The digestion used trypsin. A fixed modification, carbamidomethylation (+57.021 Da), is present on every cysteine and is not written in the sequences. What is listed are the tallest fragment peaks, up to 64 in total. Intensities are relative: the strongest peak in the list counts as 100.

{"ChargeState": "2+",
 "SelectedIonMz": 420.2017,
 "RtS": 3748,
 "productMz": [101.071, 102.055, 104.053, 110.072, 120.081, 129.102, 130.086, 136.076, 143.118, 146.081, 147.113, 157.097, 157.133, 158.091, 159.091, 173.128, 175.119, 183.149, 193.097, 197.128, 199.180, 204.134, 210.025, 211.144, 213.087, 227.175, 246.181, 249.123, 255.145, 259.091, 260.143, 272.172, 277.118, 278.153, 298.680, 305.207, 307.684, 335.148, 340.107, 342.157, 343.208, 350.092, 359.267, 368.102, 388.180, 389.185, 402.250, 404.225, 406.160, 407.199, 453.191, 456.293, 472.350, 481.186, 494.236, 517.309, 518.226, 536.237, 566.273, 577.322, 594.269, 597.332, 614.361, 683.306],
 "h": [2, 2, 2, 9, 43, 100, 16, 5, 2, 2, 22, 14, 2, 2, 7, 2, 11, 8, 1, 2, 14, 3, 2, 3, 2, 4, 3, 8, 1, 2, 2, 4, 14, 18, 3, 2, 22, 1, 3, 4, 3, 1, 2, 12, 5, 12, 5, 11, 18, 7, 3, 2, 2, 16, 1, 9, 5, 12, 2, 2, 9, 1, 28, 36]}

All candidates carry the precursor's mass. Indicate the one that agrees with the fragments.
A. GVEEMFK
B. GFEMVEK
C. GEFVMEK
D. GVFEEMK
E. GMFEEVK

The answer is D. b and y ion matches: 4 for A, 1 for B, 2 for C, 7 for D and 2 for E.

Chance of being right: 99%
Labelled peaks: immonium E 102.055 | immonium M 104.053 | immonium F 120.081 | a2 129.102 | y1-NH3 130.086 | y1 147.113 | b2 157.097 | int(FE-CO) 249.123 | int(EE) 259.091 | y2-H2O 260.143 | int(FE) 277.118 | y2 278.153 | y5(2+) 342.157 | y3-H2O 389.185 | int(FEE) 406.160 | y3 407.199 | y4-H2O 518.226 | y4 536.237 | y5 683.306